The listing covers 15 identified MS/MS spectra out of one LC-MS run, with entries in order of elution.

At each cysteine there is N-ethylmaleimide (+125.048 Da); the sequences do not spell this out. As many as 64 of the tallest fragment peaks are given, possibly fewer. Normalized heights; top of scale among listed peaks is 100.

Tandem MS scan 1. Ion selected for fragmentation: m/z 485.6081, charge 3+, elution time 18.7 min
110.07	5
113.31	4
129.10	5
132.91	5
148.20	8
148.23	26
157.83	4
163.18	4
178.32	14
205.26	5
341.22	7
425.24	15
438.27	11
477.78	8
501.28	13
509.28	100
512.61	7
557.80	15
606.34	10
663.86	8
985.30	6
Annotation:
  341.22 y3 +PPK
  438.27 y4 +P
  477.78 y10 2+
  501.28 b4
  425.24 b8 2+
  509.28 b10 2+ +PA
  557.80 b11 2+ +P
  606.34 b12 2+ +P
  129.10 y1-H2O
Peptide call: RESKPPGPPAPPPK
Chance of being right: 0.90
Competing matches: none close
Matched intensity: 66%

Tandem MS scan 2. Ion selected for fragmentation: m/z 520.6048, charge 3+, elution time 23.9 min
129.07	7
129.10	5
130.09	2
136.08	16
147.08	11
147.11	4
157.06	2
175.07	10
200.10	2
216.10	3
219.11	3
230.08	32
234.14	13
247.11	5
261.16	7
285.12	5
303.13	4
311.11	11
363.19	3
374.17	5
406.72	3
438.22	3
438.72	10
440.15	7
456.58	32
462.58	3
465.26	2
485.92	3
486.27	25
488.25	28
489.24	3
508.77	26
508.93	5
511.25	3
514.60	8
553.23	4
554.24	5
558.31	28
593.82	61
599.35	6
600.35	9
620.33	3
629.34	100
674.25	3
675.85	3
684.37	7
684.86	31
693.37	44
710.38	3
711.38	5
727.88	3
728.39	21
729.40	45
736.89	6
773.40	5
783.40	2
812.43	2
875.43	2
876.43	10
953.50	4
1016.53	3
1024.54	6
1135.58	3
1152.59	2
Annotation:
  147.11 y1 +K
  234.14 y2 +S
  363.19 y3 +E
  773.40 y7
  465.26 y8 2+ +R
  1016.53 y9 +S
  508.77 y9 2+
  558.31 y10 2+ +V
  593.82 y11 2+ +A
  629.34 y12 2+ +A
  693.37 y13 2+ +Q
  462.58 y13 3+
  736.89 y14 2+ +S
  175.07 b2 +SS
  303.13 b3 +Q
  374.17 b4 +A
  129.10 y1-H2O
  130.09 y1-NH3
  620.33 y12-H2O 2+
  684.37 y13-H2O 2+
  684.86 y13-NH3 2+
  727.88 y14-H2O 2+
  157.06 b2-H2O
  285.12 b3-H2O
  147.08 a2
  514.60 precursor-H2O 3+
  200.10 int(QA)
  216.10 int(SQ)
Peptide call: SSQAAVSRPLAEESK
Chance of being right: 0.99
Competing matches: none close
Matched intensity: 54% | Organism: Rhodotorula toruloides
Probable co-eluting peptide: YM[Oxidation]ELPQGGK/2 at m/z 519.75, with y3 261.16, b2 311.11, b3 440.15, y5 486.27, b4 553.23, y6 599.35, y7 728.39, y8 875.43

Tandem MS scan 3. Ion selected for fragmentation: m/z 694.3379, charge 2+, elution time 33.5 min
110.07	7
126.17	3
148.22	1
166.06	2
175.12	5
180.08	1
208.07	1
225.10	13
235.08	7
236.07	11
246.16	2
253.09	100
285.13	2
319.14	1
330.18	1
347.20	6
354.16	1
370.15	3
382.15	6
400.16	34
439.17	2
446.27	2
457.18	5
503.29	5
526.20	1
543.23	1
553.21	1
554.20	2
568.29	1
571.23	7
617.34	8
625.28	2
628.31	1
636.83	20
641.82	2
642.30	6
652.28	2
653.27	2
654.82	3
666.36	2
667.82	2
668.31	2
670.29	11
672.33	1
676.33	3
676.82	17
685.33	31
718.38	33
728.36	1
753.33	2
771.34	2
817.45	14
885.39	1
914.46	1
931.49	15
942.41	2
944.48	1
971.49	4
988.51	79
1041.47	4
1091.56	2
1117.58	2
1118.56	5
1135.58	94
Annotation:
  175.12 y1 +R
  246.16 y2 +A
  347.20 y3 +T
  446.27 y4 +V
  503.29 y5 +G
  617.34 y6 +N
  718.38 y7 +T
  817.45 y8 +V
  931.49 y9 +N
  988.51 y10 +G
  1135.58 y11 +F
  568.29 y11 2+
  636.83 y12 2+ +H
  253.09 b2 +DH
  400.16 b3 +F
  457.18 b4 +G
  571.23 b5 +N
  670.29 b6 +V
  771.34 b7 +T
  885.39 b8 +N
  942.41 b9 +G
  1041.47 b10 +V
  330.18 y3-NH3
  914.46 y9-NH3
  971.49 y10-NH3
  1117.58 y11-H2O
  1118.56 y11-NH3
  628.31 y12-NH3 2+
  235.08 b2-H2O
  382.15 b3-H2O
  439.17 b4-H2O
  553.21 b5-H2O
  554.20 b5-NH3
  652.28 b6-H2O
  653.27 b6-NH3
  753.33 b7-H2O
  225.10 a2
  543.23 a5
  685.33 precursor-H2O 2+
  285.13 int(HF)
  319.14 int(FGN)
  110.07 imm(H)
Peptide call: DHFGNVTNGVTAR
Chance of being right: 0.99
Competing matches: none close
Matched intensity: 89%

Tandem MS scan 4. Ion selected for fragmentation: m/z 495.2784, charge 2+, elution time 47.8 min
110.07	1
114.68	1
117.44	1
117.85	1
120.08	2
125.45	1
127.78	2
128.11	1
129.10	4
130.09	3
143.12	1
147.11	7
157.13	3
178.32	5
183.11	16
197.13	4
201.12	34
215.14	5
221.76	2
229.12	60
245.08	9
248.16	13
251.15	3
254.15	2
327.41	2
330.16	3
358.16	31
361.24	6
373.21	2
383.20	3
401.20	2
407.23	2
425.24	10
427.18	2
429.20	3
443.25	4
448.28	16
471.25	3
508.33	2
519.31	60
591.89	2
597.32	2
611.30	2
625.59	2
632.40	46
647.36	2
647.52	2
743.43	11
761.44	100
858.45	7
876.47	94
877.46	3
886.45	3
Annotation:
  147.11 y1 +K
  248.16 y2 +T
  361.24 y3 +L
  448.28 y4 +S
  519.31 y5 +A
  632.40 y6 +I
  761.44 y7 +E
  876.47 y8 +D
  229.12 b2 +LD
  358.16 b3 +E
  471.25 b4 +I
  129.10 y1-H2O
  130.09 y1-NH3
  743.43 y7-H2O
  858.45 y8-H2O
  611.30 b6-H2O
  201.12 a2
  330.16 a3
  443.25 a4
  197.13 int(LT-H2O)
  215.14 int(LT)
  245.08 int(DE)
  373.21 int(ASLT)
  401.20 int(EIAS)
  429.20 int(DEIA)
Peptide call: LDEIASLTK
Chance of being right: 0.99
Competing matches: none close
Matched intensity: 87%

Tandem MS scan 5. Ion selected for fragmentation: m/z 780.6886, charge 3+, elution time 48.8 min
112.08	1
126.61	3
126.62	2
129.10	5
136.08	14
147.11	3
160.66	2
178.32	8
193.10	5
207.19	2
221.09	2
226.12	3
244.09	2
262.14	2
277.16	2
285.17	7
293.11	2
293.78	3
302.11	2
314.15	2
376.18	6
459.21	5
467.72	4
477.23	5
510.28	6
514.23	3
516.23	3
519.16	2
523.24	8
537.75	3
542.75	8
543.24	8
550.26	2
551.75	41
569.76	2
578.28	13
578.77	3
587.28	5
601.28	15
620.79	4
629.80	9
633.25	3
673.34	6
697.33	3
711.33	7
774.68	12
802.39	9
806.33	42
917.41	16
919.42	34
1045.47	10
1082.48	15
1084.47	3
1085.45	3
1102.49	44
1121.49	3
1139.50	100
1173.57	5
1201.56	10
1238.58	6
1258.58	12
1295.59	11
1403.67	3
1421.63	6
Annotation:
  147.11 y1 +K
  262.14 y2 +D
  376.18 y3 +N
  477.23 y4 +T
  578.28 y5 +T
  806.33 y6 +C
  919.42 y7 +I
  1082.48 y8 +Y
  1139.50 y9 +G
  1238.58 y10 +V
  1295.59 y11 +G
  285.17 b3 +AGR
  510.28 b5 +PQ
  673.34 b6 +Y
  802.39 b7 +E
  917.41 b8 +D
  459.21 b8 2+
  1045.47 b9 +Q
  523.24 b9 2+
  1102.49 b10 +G
  551.75 b10 2+
  1201.56 b11 +V
  601.28 b11 2+
  1258.58 b12 +G
  629.80 b12 2+
  711.33 b13 2+ +Y
  129.10 y1-H2O
  1121.49 y9-H2O
  514.23 b9-H2O 2+
  542.75 b10-H2O 2+
  543.24 b10-NH3 2+
  620.79 b12-H2O 2+
  1173.57 a11
  774.68 precursor-H2O 3+
  193.10 int(GY-CO)
  221.09 int(GY)
  226.12 int(PQ)
  244.09 int(DQ)
  277.16 int(YI)
  293.11 int(YE)
  633.25 int(PQYED)
  136.08 imm(Y)
Peptide call: AGRPQYEDQGVGYICTTNDK
Chance of being right: 0.99
Competing matches: none close
Matched intensity: 89%

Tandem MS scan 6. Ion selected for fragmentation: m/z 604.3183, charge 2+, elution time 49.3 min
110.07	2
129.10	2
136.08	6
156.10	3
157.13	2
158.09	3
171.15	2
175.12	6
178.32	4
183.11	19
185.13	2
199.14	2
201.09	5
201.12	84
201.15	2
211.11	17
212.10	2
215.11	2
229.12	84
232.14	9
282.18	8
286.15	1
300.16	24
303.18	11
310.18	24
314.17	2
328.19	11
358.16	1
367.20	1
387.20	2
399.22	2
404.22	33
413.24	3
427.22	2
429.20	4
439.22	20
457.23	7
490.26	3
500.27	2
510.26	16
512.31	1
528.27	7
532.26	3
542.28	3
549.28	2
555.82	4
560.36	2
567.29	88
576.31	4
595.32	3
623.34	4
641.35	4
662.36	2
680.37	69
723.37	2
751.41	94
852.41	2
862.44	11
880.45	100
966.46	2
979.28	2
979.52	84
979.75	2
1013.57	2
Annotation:
  175.12 y1 +R
  232.14 y2 +G
  303.18 y3 +A
  404.22 y4 +T
  567.29 y5 +Y
  680.37 y6 +L
  751.41 y7 +A
  880.45 y8 +E
  979.52 y9 +V
  490.26 y9 2+
  229.12 b2 +EV
  328.19 b3 +V
  457.23 b4 +E
  528.27 b5 +A
  641.35 b6 +L
  158.09 y1-NH3
  215.11 y2-NH3
  387.20 y4-NH3
  549.28 y5-H2O
  662.36 y6-H2O
  367.20 y7-H2O 2+
  862.44 y8-H2O
  211.11 b2-H2O
  310.18 b3-H2O
  439.22 b4-H2O
  510.26 b5-H2O
  623.34 b6-H2O
  201.12 a2
  500.27 a5
  157.13 int(AL-CO)
  171.15 int(VV-CO)
  185.13 int(AL)
  199.14 int(VV)
  201.09 int(EA)
  300.16 int(VEA)
  314.17 int(EAL)
  399.22 int(VVEA)
  413.24 int(VEAL)
  136.08 imm(Y)
Peptide call: EVVEALYTAGR
Chance of being right: 0.99
Competing matches: none close
Matched intensity: 91%

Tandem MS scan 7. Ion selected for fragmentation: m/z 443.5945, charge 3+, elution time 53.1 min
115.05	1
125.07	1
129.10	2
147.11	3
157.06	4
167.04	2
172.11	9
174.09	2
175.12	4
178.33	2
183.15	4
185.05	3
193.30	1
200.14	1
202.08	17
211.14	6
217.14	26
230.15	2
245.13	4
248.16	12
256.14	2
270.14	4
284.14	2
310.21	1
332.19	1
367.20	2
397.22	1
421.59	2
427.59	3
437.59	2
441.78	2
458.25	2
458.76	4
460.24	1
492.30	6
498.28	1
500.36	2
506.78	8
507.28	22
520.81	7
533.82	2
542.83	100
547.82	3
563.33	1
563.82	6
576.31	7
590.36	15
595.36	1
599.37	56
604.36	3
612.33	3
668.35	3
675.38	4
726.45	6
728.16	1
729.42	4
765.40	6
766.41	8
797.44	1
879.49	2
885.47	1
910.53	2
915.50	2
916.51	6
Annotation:
  175.12 y1 +R
  500.36 y4 +LVL
  726.45 y6 +PE
  441.78 y7 2+ +R
  492.30 y8 2+ +T
  542.83 y9 2+ +T
  599.37 y10 2+ +L
  245.13 b2 +ML
  533.82 y9-H2O 2+
  590.36 y10-H2O 2+
  217.14 a2
  437.59 precursor-H2O 3+
Peptide call: MLTTRPELVLR
Chance of being right: 0.99
Competing matches: none close
Matched intensity: 53% | Organism: Rhodotorula toruloides

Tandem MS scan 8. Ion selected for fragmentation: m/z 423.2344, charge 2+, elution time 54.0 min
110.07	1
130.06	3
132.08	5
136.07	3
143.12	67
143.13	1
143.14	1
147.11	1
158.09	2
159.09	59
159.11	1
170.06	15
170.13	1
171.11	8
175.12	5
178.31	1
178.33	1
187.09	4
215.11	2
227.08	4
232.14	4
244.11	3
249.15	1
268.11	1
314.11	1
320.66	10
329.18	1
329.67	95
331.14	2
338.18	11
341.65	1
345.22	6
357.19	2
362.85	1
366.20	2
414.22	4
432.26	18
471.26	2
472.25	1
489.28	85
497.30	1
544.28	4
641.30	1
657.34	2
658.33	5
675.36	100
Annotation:
  175.12 y1 +R
  232.14 y2 +G
  345.22 y3 +L
  432.26 y4 +S
  489.28 y5 +G
  675.36 y6 +W
  338.18 y6 2+
  171.11 b2 +GI
  357.19 b3 +W
  158.09 y1-NH3
  215.11 y2-NH3
  471.26 y5-H2O
  472.25 y5-NH3
  657.34 y6-H2O
  658.33 y6-NH3
  329.18 y6-H2O 2+
  329.67 y6-NH3 2+
  143.12 a2
  414.22 precursor-H2O 2+
  244.11 int(WG)
  331.14 int(WGS)
  159.09 imm(W)
Peptide call: GIWGSLGR
Chance of being right: 0.99
Competing matches: none close
Matched intensity: 88%

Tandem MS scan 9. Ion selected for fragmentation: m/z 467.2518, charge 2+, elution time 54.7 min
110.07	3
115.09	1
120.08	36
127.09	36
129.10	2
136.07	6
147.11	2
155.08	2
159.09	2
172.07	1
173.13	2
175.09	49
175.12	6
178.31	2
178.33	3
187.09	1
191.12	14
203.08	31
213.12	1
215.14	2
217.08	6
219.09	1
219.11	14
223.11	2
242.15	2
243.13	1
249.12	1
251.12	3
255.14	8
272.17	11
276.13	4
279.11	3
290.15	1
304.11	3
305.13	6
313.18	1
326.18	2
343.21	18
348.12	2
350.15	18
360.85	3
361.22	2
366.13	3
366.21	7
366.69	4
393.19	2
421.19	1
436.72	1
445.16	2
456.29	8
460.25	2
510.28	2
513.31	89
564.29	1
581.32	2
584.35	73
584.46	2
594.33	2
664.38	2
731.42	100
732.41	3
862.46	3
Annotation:
  175.12 y1 +R
  272.17 y2 +P
  343.21 y3 +A
  456.29 y4 +L
  513.31 y5 +G
  584.35 y6 +A
  731.42 y7 +F
  366.21 y7 2+
  862.46 y8 +M
  203.08 b2 +AM
  350.15 b3 +F
  421.19 b4 +A
  255.14 y2-NH3
  326.18 y3-NH3
  175.09 a2
  393.19 a4
  191.12 int(FA-CO)
  219.11 int(FA)
  242.15 int(AGL)
  251.12 int(MF-CO)
  276.13 int(FAG)
  279.11 int(MF)
  313.18 int(AGLA)
  120.08 imm(F)
Peptide call: AMFAGLAPR
Chance of being right: 0.99
Competing matches: none close
Matched intensity: 81%

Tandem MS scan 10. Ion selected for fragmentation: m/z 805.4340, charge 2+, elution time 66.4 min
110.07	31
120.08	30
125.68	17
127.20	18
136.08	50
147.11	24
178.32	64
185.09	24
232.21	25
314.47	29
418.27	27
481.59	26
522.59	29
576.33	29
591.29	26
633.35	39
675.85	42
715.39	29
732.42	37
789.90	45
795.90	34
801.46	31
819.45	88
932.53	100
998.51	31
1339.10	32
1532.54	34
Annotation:
  147.11 y1 +K
  418.27 y4 +LSA
  576.33 y6 +SA
  633.35 y7 +G
  732.42 y8 +V
  819.45 y9 +S
  932.53 y10 +L
  715.39 y8-NH3
  185.09 b2-H2O
Peptide call: TTSSTSLLSVGSALSAK
Chance of being right: 0.90
Competing matches: none close
Matched intensity: 40% | Organism: Rhodotorula toruloides

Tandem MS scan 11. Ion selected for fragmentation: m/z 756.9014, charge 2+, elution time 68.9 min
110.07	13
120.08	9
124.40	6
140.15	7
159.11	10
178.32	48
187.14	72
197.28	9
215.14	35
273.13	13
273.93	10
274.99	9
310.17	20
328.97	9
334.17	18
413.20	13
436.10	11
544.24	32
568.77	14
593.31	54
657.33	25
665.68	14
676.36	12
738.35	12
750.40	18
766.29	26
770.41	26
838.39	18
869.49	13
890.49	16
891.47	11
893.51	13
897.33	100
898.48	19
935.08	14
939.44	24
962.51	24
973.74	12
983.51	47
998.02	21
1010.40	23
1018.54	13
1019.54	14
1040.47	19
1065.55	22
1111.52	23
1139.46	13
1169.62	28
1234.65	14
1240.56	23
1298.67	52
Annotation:
  310.17 y2 +YK
  544.24 y4 +SM[Oxidation]
  657.33 y5 +I
  770.41 y6 +I
  983.51 y8 +NV
  1169.62 y10 +SV
  1298.67 y11 +E
  215.14 b2 +TI
  1065.55 y9-NH3
  1234.65 y11-CH4SO
  413.20 b4-H2O
  187.14 a2
Peptide call: TIESVNVIISM[Oxidation]YK
Chance of being right: 0.99
Competing matches: none close
Matched intensity: 34%

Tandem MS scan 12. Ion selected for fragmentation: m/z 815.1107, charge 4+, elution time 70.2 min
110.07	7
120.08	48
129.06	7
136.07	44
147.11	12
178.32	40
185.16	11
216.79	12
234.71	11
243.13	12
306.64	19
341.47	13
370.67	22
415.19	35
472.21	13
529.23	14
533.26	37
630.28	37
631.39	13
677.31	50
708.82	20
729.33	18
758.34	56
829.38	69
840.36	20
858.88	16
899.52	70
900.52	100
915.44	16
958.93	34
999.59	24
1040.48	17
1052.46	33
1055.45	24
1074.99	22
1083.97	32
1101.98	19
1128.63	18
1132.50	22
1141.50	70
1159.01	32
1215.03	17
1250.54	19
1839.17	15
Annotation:
  147.11 y1 +K
  533.26 y5
  677.31 y7 +GS
  840.36 y8 +Y
  1055.45 y10 +NT
  858.88 y15 2+
  958.93 y17 2+ +SL
  1040.48 y18 2+ +Y
  1083.97 y19 2+ +S
  1141.50 y20 2+ +D
  1215.03 y21 2+ +F
  1250.54 y22 2+ +A
  472.21 b4
  529.23 b5 +G
  630.28 b6 +T
  758.34 b7 +Q
  829.38 b8 +A
  415.19 b8 2+
  1052.46 b18 2+
  1101.98 b19 2+ +V
  1159.01 b20 2+ +N
  1074.99 y19-H2O 2+
  1132.50 y20-H2O 2+
  306.64 b6-H2O 2+
  370.67 b7-H2O 2+
  110.07 imm(H)
  120.08 imm(F)
  136.07 imm(Y)
Peptide call: RAEDGTQAFDSYSLYDHFVNTYGSPDSSK
Chance of being right: 0.99
Competing matches: none close
Matched intensity: 68%

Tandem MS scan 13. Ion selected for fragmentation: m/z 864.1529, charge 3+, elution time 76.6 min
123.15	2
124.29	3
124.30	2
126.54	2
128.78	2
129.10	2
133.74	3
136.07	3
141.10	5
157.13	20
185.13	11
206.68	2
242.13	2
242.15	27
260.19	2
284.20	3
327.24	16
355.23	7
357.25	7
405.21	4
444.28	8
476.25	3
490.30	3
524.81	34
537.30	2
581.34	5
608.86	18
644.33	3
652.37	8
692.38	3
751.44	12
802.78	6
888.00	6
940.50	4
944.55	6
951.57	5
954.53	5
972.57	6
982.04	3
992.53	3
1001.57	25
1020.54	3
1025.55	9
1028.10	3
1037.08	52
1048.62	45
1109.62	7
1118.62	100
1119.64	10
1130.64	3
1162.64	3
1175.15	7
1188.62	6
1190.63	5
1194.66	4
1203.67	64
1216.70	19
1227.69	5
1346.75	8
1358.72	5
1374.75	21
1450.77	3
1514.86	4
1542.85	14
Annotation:
  260.19 y2 +LK
  357.25 y3 +P
  444.28 y4 +S
  581.34 y5 +H
  652.37 y6 +A
  751.44 y7 +V
  951.57 y9 +SL
  1048.62 y10 +P
  524.81 y10 2+
  1119.64 y11 +A
  1216.70 y12 +P
  608.86 y12 2+
  888.00 y17 2+
  944.55 y18 2+ +I
  1001.57 y19 2+ +N
  1037.08 y20 2+ +A
  1118.62 y21 2+ +Y
  1175.15 y22 2+ +L
  1203.67 y23 2+ +G
  802.78 y23 3+
  185.13 b2 +AL
  242.15 b3 +G
  355.23 b4 +L
  972.57 b9
  1227.69 b12 +PAS
  1374.75 b13 +F
  1542.85 b15 +PA
  129.10 y1-H2O
  1346.75 y13-NH3
  1028.10 y20-H2O 2+
  1109.62 y21-H2O 2+
  1194.66 y23-H2O 2+
  157.13 a2
  327.24 a4
  284.20 int(LGL)
  405.21 int(GLYA)
  136.07 imm(Y)
Peptide call: ALGLYANIRPASFPAPSLVAHSPLK
Chance of being right: 0.99
Competing matches: none close
Matched intensity: 87%

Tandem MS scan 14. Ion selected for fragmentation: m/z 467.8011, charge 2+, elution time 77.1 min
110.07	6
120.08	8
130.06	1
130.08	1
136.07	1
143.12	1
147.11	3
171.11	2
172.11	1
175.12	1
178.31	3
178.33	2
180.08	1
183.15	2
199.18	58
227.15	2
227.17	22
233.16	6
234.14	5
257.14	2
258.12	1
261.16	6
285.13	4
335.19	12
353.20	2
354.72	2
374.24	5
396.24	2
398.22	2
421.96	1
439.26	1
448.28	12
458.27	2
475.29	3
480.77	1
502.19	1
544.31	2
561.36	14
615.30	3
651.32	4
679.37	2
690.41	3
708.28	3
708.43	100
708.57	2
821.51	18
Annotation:
  147.11 y1 +K
  234.14 y2 +S
  335.19 y3 +T
  448.28 y4 +L
  561.36 y5 +L
  708.43 y6 +F
  354.72 y6 2+
  821.51 y7 +L
  227.17 b2 +LL
  374.24 b3 +F
  130.08 y1-NH3
  690.41 y6-H2O
  199.18 a2
  233.16 int(LF-CO)
  261.16 int(LF)
  475.29 int(FLLT)
  120.08 imm(F)
Peptide call: LLFLLTSK
Chance of being right: 0.99
Competing matches: none close
Matched intensity: 83%

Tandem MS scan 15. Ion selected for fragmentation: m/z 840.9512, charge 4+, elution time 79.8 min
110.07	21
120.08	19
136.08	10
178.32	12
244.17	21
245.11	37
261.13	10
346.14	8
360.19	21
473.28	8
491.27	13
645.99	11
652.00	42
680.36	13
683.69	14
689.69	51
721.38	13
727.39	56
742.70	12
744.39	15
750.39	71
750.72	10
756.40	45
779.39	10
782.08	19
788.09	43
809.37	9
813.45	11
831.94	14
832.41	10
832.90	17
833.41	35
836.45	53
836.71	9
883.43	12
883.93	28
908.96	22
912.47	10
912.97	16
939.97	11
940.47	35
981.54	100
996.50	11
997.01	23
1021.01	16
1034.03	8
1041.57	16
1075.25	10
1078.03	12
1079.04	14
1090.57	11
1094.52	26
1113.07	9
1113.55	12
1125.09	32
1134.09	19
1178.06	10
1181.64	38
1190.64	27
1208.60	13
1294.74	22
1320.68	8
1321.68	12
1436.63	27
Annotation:
  244.17 y2 +PK
  813.45 y8
  981.54 y10 +PA
  491.27 y10 2+
  1294.74 y13 +LSL
  1041.57 y30 3+
  1075.25 y31 3+ +T
  908.96 b17 2+
  652.00 b18 3+ +H
  1034.03 b19 2+ +L
  689.69 b19 3+
  1090.57 b20 2+ +L
  727.39 b20 3+
  1134.09 b21 2+ +S
  756.40 b21 3+
  1190.64 b22 2+ +L
  779.39 b15-H2O 2+
  1125.09 b21-H2O 2+
  836.45 precursor-H2O 4+
  110.07 imm(H)
  120.08 imm(F)
Peptide call: HTTLRPTTATSFSSSLQHLLSLPATASNPVPK
Chance of being right: 0.90
Competing matches: none close
Matched intensity: 44%

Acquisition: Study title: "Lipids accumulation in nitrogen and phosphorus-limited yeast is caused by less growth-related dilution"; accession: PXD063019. The study covers Yarrowia lipolytica and Rhodotorula toruloides. Sample conditions: strain: IFO0880; material: cells; method: label-free data-dependent acquisition, Orbitrap Fusion Lumos. The proteins were cleaved with trypsin. Frag. method: HCD.